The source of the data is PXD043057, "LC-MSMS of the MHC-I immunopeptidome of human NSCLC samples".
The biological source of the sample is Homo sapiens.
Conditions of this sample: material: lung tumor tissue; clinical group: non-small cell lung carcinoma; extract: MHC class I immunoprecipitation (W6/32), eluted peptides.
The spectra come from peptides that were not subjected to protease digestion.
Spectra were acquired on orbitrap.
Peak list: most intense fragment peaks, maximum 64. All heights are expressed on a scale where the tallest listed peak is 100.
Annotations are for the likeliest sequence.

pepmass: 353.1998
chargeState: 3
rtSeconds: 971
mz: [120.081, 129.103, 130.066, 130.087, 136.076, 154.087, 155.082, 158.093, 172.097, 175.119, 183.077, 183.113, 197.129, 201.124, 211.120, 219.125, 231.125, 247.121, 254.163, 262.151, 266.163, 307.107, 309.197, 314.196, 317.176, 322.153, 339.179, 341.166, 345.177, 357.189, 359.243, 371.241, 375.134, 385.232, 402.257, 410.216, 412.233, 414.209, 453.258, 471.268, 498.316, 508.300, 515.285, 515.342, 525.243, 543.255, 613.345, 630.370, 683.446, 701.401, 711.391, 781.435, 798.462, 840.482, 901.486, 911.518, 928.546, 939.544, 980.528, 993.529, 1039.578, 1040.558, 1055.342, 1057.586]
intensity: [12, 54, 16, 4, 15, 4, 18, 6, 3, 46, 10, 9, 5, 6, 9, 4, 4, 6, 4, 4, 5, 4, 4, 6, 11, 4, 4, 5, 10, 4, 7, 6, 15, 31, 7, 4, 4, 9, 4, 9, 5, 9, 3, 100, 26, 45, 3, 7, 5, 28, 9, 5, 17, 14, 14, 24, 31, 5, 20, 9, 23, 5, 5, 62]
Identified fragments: y1+ 175.119; y3+ 402.257; y4+ 515.342; y5+ 630.370; y6+ 701.401; y8+ 928.546; b3+ 357.189; b5+ 543.255; y1-NH3+ 158.093; y2-NH3+ 314.196; y3-NH3+ 385.232; y4-NH3+ 498.316; y5-NH3+ 613.345; y7-NH3+ 840.482; y8-NH3+ 911.518; b2-H2O+ 183.077; b3-H2O+ 339.179; b4-H2O+ 410.216; b5-H2O+ 525.243; parent+ 1057.586; int(ARAD) 414.209
Match: EARADLARR (confident)
Molecular formula: C42H76N18O14
Mass error: -1.2 ppm
Share of listed intensity explained: 55%
Cleavages seen: 6 of 8
Protein's organism: Homo sapiens
Residues whose order the peaks leave open: A2-R3, A7-R8